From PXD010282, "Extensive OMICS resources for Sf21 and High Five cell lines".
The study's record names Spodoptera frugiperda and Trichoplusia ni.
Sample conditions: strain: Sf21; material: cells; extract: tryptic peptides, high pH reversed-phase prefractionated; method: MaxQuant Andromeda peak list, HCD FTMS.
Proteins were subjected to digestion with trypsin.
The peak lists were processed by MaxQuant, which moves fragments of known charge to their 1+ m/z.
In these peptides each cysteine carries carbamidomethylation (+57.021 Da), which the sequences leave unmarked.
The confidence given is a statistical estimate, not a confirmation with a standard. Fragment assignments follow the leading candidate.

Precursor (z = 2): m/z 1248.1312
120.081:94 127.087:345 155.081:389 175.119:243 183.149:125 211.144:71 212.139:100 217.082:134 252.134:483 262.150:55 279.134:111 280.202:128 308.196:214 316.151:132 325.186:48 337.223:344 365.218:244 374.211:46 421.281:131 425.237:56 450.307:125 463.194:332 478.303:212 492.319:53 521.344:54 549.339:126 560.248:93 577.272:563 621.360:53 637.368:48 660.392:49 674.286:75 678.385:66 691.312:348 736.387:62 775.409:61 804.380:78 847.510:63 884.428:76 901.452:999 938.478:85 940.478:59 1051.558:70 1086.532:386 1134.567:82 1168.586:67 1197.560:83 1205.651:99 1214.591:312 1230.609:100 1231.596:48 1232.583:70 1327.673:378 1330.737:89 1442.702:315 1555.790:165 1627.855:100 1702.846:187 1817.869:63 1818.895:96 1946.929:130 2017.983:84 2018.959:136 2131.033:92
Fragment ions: 175.12 (y1+); 262.15 (y2+); 577.27 (y4+); 691.31 (y5+); 901.45 (y7+); 1086.53 (y9+); 1214.59 (y10+); 1327.67 (y11+); 1442.70 (y12+); 1555.79 (y13+); 1702.85 (y14+); 1817.87 (y15+); 1946.93 (y16+); 2131.03 (y18+); 155.08 (b2+); 252.13 (b3+); 365.22 (b4+); 478.30 (b5+); 549.34 (b6+); 678.39 (b7+); 940.48 (b9+); 1168.59 (b11+); 463.19 (y3-NH3+); 560.25 (y4-NH3+); 674.29 (y5-NH3+); 884.43 (y7-NH3+); 1197.56 (y10-NH3+); 127.09 (a2+); 337.22 (a4+); 450.31 (a5+); 521.34 (a6+); 183.15 (int. PI-CO); 211.14 (int. PI); 308.20 (int. PPI); 325.19 (int. PIN); 421.28 (int. PPIL); 492.32 (int. PPILA); 621.36 (int. PPILAE); 120.08 (F immonium)
Top hit: GPPILAEDFLDIQGQPINPW[+31.9898]SR, probability 90%
Formula: C113H171N29O35; Share of listed intensity explained: 79%; Cleavages seen: 17 of 21; Observed mass: 2494.248 Da